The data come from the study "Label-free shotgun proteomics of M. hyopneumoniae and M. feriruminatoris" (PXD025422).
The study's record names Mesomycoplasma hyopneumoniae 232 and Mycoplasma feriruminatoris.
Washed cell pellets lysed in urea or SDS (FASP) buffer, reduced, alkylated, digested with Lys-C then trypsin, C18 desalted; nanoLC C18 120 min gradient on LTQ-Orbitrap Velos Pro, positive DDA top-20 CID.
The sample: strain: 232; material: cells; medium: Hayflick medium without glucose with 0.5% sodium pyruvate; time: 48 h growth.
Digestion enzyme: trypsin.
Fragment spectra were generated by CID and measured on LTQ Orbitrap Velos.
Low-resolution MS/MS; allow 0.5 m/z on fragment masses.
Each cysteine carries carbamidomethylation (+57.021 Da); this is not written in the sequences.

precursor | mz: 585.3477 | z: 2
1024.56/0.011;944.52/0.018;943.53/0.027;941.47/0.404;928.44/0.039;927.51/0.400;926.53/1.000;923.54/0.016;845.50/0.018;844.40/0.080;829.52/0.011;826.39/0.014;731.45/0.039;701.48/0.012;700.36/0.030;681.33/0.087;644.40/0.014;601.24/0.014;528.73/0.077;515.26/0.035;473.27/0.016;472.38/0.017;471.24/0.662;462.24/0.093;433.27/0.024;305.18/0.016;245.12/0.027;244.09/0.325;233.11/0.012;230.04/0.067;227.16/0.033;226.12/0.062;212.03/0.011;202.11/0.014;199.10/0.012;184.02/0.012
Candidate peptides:
1) ILVLSERDPK 0.99
Modified residues: none; Calculated monoisotopic mass: 1168.6816 Da; Precursor mass error: -0.6 ppm; Source protein: Glyceraldehyde-3-phosphate dehydrogenase (gap, Q602B4); Order not fixed by the main ion series: S5-E6, R7-D8, P9-K10
Ions assigned:
1024.56/0.011 = unknown;944.52/0.018 = y8 isotope;943.53/0.027 = y8;941.47/0.404 = unknown;928.44/0.039 = unknown;927.51/0.400 = b8 isotope;926.53/1.000 = b8;923.54/0.016 = unknown;845.50/0.018 = y7 isotope;844.40/0.080 = y7;829.52/0.011 = unknown;826.39/0.014 = unknown;731.45/0.039 = y6;701.48/0.012 = unknown;700.36/0.030 = unknown;681.33/0.087 = unknown;644.40/0.014 = unknown;601.24/0.014 = unknown;528.73/0.077 = y9++;515.26/0.035 = y4;473.27/0.016 = unknown;472.38/0.017 = unknown;471.24/0.662 = unknown;462.24/0.093 = unknown;433.27/0.024 = unknown;305.18/0.016 = unknown;245.12/0.027 = unknown;244.09/0.325 = y2;233.11/0.012 = unknown;230.04/0.067 = unknown;227.16/0.033 = unknown;226.12/0.062 = y2-H2O;212.03/0.011 = unknown;202.11/0.014 = unknown;199.10/0.012 = unknown;184.02/0.012 = unknown